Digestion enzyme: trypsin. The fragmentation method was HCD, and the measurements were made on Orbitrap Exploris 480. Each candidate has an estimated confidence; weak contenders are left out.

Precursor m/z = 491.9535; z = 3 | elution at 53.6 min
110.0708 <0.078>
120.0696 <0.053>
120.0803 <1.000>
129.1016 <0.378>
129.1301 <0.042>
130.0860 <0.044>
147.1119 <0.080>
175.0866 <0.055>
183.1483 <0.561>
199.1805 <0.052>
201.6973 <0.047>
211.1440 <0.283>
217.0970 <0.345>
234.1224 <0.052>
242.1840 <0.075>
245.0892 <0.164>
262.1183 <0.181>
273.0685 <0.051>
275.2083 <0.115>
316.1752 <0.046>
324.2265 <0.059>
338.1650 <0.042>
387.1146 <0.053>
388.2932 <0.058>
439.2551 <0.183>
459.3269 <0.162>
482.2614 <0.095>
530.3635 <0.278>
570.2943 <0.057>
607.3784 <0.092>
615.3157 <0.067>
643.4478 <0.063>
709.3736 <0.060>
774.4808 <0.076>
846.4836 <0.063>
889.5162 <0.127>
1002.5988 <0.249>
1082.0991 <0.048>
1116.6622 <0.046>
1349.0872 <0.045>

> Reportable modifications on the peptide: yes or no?
No, there is none to report.

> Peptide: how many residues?
The peptide is 13 residues long.

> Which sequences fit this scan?
FNPILDMLAALKK
Confidence: 0.99

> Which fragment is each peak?
120.0803 (immonium F), 129.1016 (y1-H2O), 130.0860 (y1-NH3), 147.1119 (y1), 183.1483 (int. PI-CO), 211.1440 (int. PI), 234.1224 (a2), 242.1840 (int. LK), 245.0892 (b2-NH3), 262.1183 (b2), 275.2083 (y2), 324.2265 (int. PIL), 388.2932 (y3), 439.2551 (int. PILD), 459.3269 (y4), 530.3635 (y5), 570.2943 (int. PILDM), 643.4478 (y6), 774.4808 (y7), 889.5162 (y8), 1002.5988 (y9)

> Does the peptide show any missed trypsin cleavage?
The count is 1, after K12.

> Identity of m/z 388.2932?
At m/z 388.2932: y3, corresponding to the last 3 residues (LKK), charge 1+.

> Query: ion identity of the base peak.
The peak at m/z 120.0803 comes from immonium F, that is, the immonium ion of phenylalanine.

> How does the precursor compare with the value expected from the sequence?
m/z (calc) = 491.9548; error = -2.6 ppm.